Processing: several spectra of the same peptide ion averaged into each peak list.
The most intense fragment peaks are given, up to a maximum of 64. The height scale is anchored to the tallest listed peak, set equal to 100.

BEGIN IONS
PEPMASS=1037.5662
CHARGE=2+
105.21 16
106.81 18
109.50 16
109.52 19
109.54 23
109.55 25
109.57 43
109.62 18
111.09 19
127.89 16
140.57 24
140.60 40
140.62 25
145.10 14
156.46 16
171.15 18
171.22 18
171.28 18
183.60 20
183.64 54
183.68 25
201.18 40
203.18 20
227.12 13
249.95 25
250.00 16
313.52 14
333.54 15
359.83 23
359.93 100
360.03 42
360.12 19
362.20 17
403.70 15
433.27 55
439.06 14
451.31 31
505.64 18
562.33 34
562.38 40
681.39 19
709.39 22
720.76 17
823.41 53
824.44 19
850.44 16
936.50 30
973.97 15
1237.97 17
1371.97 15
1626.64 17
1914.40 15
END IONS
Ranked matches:
  [+304.2054]-QEFNLLC[+57.0215]DWIK[+304.2054] | very strong, 99%
Modified residues: an iTRAQ 8-plex tag on the N-terminus, carbamidomethylation on C7 and an iTRAQ 8-plex tag on K11; Cleavages seen: 5 of 10; Source protein: Heat shock protein 90-5, chloroplastic (HSP90-5, Q9SIF2); Organism: Arabidopsis thaliana; Order not shown by the fragments: E2-F3, L6-I10
Ions assigned: 451.31 y1, 433.27 b1, 709.39 b3, 823.41 b4, 936.50 b5, 681.39 a3

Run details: The sample is from Arabidopsis thaliana. Peptide fragmentation: HCD.